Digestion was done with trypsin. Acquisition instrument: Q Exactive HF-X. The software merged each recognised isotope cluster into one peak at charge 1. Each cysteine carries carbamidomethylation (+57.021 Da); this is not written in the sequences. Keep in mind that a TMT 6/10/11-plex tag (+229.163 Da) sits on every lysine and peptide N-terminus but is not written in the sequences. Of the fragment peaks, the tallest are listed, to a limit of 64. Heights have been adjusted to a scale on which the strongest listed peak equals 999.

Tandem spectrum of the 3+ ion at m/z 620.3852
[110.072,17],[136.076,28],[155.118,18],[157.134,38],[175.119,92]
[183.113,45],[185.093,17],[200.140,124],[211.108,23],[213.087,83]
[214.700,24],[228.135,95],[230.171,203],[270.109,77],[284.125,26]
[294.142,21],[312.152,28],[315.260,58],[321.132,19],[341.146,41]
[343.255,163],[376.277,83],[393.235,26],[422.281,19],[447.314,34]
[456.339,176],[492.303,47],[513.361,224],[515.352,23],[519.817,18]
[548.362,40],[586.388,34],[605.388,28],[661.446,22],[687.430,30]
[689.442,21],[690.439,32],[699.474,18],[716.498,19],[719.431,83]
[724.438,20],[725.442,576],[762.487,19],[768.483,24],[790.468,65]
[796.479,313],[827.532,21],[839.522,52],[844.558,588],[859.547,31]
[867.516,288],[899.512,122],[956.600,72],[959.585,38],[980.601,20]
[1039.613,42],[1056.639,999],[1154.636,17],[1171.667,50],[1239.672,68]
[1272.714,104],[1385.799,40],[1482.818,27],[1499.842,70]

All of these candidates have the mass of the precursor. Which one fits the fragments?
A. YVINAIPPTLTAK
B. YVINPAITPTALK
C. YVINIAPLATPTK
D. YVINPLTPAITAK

Option A: YVINAIPPTLTAK. Matches among the b and y ions: 12 for A, 7 for B, 7 for C and 8 for D.

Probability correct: 0.99
Peak annotations:
230.171 whole tag
719.431 b4
376.277 y1
956.600 y7
790.468 b5
492.303 b2
548.362 y3
447.314 y2
859.547 y6
136.076 immonium Y
605.388 b3
393.235 b1
661.446 y4
762.487 y5